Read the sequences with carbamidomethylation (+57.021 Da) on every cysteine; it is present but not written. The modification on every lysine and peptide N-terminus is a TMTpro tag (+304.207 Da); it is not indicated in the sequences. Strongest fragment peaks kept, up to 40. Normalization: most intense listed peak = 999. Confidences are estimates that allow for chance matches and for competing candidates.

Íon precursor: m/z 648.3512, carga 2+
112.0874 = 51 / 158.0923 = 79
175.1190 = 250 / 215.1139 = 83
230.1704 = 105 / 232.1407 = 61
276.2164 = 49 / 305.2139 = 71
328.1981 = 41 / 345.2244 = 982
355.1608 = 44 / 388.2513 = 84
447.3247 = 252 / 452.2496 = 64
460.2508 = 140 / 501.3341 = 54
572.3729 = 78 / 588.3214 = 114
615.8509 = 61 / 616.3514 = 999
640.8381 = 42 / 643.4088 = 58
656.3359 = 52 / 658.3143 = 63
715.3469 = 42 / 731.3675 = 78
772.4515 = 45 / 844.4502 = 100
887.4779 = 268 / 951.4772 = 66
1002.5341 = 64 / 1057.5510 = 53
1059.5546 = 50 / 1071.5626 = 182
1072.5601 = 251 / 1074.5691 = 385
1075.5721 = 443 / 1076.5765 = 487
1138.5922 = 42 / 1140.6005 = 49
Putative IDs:
* M[Oxidation]IAAEDIGR, secure
Calculated monoisotopic mass: 1294.6876 Da
Error: +0.2 ppm
Explained intensity: 55%
Cleavages seen: 6 of 8
Observed mass: 1294.688 Da
Peaks accounted for:
R-NH3 immonium: 112.0874
y1-NH3: 158.0923
y1: 175.1190
y2-NH3: 215.1139
y2: 232.1407
whole tag: 305.2139
y3-NH3: 328.1981
y3: 345.2244
b1: 452.2496
y4: 460.2508
b2-CH4SO: 501.3341
b3-CH4SO: 572.3729
precursor-CH4SO^2: 616.3514
b4-CH4SO: 643.4088
y7: 731.3675
b5-CH4SO: 772.4515
y8: 844.4502
b6-CH4SO: 887.4779
b6: 951.4772

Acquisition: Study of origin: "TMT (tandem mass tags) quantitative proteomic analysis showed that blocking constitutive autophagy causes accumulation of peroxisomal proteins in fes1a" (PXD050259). Sample source (organism): Arabidopsis thaliana. Recorded for this sample: material: seedlings; medium: MS solid medium. Proteins were subjected to digestion with trypsin. Instrument = Q Exactive HF; fragmentation = HCD.